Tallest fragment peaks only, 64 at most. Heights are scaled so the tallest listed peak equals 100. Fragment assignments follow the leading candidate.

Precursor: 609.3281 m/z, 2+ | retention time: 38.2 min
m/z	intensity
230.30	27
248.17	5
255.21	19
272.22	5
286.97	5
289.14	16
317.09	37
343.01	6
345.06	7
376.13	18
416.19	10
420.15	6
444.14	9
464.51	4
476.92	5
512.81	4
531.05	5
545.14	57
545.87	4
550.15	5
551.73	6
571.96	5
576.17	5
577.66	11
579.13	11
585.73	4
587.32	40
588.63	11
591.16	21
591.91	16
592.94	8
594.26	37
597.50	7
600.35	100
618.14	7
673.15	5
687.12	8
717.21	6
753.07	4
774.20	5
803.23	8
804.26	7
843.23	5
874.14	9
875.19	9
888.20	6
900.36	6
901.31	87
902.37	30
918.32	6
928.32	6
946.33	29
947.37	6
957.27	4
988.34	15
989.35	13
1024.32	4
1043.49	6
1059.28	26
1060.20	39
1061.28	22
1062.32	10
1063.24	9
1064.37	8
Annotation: 343.01 -> y3 +APR | 444.14 -> y4 +T | 618.14 -> y6 +SS | 901.31 -> y8 +PW | 317.09 -> b1 +[TMT6plex]-S | 687.12 -> b4 +PWS | 774.20 -> b5 +S | 875.19 -> b6 +T | 946.33 -> b7 +A | 1043.49 -> b8 +P | 928.32 -> b7-H2O | 289.14 -> a1 | 918.32 -> a7 | 600.35 -> parent-H2O 2+ | 902.37 -> y8 isotope | 947.37 -> b7 isotope
Call: [TMT6plex]-SPWSSTAPR (0.99)
Modifications: a TMT 6/10/11-plex tag on the N-terminus | Monoisotopic mass: 1216.6403 Da | Precursor mass error: +1.1 ppm | Explained intensity: 39% | Bonds covered: 7 of 8 | Observed mass: 1216.642 Da | Termini: one end was not made by the enzyme | Order not shown by the fragments: P2-W3

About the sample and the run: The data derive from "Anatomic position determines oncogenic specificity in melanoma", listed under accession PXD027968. Sampled organism(s): Homo sapiens. Experimental condition: strain: WM3918; material: melanoma cells; genotype: CRKL overexpression; extract: anti-V5 immunoprecipitation; multiplexed groups: V5-tagged CRKL bait (6 replicates) and untagged CRKL control (5 replicates). The protease here was trypsin. Instrument: Orbitrap Fusion Lumos; fragmentation: CID. MS2 resolution: low (0.5 m/z tolerance).